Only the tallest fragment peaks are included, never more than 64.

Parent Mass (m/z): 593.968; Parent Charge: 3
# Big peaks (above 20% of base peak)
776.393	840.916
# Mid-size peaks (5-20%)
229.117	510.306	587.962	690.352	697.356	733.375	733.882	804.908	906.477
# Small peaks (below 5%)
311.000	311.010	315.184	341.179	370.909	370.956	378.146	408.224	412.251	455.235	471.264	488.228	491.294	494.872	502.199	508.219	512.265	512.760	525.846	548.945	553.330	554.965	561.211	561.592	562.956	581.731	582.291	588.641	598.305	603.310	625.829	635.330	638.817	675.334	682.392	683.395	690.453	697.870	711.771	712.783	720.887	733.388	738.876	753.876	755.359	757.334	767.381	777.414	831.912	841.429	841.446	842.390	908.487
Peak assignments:
682.392  y7
906.477  y9 +HS
697.356  y14^2
776.393  y16^2 +SA
840.916  y17^2 +E
229.117  b2 +VE
767.381  y16-18^2
831.912  y17-18^2
587.962  precursor-18^3
510.306  int. PKVGQ
Top candidate: VESASGETLHSPKVGQPG - fairly high, 90%
Modified residues: none | Calculated mass: 1778.8799 Da | Matched intensity: 52% | Bonds covered: 5 of 17 | From protein: Alpha-2-HS-glycoprotein (Ahsg, P29699) | Organism: Mus musculus | Observed mass: 1778.882 Da | Order taken from the database: S3-A4, S5-L9, H10-S11, P12-G18

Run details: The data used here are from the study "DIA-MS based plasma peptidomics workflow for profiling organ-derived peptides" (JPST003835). Organism: Mus musculus. Sample conditions: material: plasma; extract: endogenous peptide extract. No enzymatic digestion preceded the measurement of these peptides. The mass spectrometer was timsTOF HT.